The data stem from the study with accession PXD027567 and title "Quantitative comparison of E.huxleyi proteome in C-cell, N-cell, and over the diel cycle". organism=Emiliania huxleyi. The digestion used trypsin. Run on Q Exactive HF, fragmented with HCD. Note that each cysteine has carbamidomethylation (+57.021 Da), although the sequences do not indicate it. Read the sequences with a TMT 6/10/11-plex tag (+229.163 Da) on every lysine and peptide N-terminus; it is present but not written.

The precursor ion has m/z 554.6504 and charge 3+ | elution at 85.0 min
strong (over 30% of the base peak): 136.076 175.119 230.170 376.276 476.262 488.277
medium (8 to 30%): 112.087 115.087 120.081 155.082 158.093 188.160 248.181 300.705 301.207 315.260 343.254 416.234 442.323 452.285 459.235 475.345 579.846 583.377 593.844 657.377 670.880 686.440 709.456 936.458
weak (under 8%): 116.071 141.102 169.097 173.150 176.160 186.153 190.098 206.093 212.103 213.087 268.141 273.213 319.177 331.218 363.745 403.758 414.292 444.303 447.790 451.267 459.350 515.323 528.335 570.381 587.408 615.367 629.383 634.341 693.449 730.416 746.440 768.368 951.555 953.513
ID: IVQRPAYEPGFR
Confidence: 0.99
Calculated monoisotopic mass: 1660.9252 Da; Error: +2.5 ppm; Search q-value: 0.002; Protein: Multifunctional fusion protein (rbcS, Q4G3F3); Residues: 99-110; Organism: Emiliania huxleyi; Residues the ladder does not order: P5-A6, Y7-E8, P9-G10
Assigned peaks: 230.170 whole tag, 476.262 y4, 175.119 y1, 136.076 imm(Y), 343.254 b1, 120.081 imm(F), 442.323 b2, 315.260 a1, 158.093 y1-NH3, 459.235 y4-NH3, 936.458 y8, 593.844 b8++, 112.087 imm(R-NH3), 709.456 b4-NH3, 670.880 b10++, 363.745 b4++, 570.381 b3, 768.368 y6, 447.790 b6++, 403.758 b5-NH3++